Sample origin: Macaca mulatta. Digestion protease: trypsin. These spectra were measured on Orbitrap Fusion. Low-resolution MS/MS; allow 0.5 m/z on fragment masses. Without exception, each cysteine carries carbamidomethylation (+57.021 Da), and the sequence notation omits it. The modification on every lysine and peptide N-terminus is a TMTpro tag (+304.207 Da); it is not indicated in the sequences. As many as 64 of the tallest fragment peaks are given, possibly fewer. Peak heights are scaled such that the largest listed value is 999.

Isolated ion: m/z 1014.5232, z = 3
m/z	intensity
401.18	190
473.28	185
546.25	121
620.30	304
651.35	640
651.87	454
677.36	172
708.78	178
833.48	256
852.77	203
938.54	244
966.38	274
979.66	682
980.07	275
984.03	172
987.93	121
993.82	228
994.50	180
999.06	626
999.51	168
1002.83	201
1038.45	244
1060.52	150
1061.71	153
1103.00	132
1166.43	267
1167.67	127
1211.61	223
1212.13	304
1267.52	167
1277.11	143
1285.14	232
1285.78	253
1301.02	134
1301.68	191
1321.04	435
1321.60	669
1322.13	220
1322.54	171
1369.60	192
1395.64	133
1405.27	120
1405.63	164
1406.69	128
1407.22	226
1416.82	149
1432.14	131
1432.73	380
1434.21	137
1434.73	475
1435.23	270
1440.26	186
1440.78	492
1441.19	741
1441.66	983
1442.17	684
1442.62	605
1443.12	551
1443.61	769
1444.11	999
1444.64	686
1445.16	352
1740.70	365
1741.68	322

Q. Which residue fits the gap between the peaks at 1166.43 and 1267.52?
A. The residue mass of threonine (T) is 101.05, which matches the gap of 101.09.

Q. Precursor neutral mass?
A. Take the m/z, subtract 1.00728, multiply what remains by 3, and you get 3040.548 Da.

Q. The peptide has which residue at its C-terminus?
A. R, that is, arginine.

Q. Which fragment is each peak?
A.
y3 +PER 401.18
y4 +K 833.48
y6 +NL 1060.52
y8 +LQ 1301.68
y8(2+) 651.35
y9 +D 1416.82
y9(2+) 708.78
y13(2+) 938.54
y14(2+) +E 1002.83
y15(2+) +A 1038.45
y16(2+) +E 1103.00
y18(2+) +GC 1211.61
y19(2+) +F 1285.14
b2 +PA 473.28
b3 +F 620.30
b4 +G 677.36
b6 +CE 966.38
b8 +AE 1166.43
b9 +T 1267.52
b10 +Q 1395.64
b13 +TED 1740.70
b18(2+) 1321.60
b19(2+) +P 1369.60
b20(2+) +E 1434.21
b13 M+1 1741.68

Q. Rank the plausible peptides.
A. {"PAFGCEAETQTEDLQNLKPER": "99%"}

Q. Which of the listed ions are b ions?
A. b2, b3, b4, b6, b8, b9, b10, b13, b18, b19 and b20.

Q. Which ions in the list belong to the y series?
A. y3, y4, y6, y8, y9, y13, y14, y15, y16, y18 and y19.

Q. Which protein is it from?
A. Cation-independent mannose-6-phosphate receptor (IGF2R, F6RDI1), residues 983 to 1003.

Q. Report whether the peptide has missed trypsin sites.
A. No site was missed.